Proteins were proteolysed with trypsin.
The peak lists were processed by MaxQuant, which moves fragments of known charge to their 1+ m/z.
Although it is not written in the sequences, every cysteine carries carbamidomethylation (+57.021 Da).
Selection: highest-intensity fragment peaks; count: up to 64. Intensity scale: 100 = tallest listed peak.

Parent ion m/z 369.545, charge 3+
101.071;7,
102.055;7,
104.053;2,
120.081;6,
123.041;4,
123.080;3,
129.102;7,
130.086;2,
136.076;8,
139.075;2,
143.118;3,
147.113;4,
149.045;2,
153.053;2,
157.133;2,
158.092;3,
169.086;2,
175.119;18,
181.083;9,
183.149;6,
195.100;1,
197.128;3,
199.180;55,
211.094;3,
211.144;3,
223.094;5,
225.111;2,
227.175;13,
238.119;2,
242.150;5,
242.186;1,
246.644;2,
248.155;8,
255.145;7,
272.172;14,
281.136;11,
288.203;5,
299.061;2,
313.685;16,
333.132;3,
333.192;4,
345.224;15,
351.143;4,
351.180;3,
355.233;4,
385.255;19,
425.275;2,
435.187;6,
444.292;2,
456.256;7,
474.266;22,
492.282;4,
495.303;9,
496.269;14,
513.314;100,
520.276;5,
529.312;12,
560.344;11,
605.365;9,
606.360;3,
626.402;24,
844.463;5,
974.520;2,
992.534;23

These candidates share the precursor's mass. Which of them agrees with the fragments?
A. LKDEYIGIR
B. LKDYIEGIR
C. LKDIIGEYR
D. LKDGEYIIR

B
Compare the matched b and y ions: 4 for A, 6 for B, 2 for C and 3 for D.

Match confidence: 99%
Identified fragments: E immonium 102.055, Y immonium 136.076, y1-NH3+ 158.092, y1+ 175.119, b2+ 242.186, y2+ 288.203, y3+ 345.224, y4-H2O+ 456.256, y4+ 474.266, a4+ 492.282, b4+ 520.276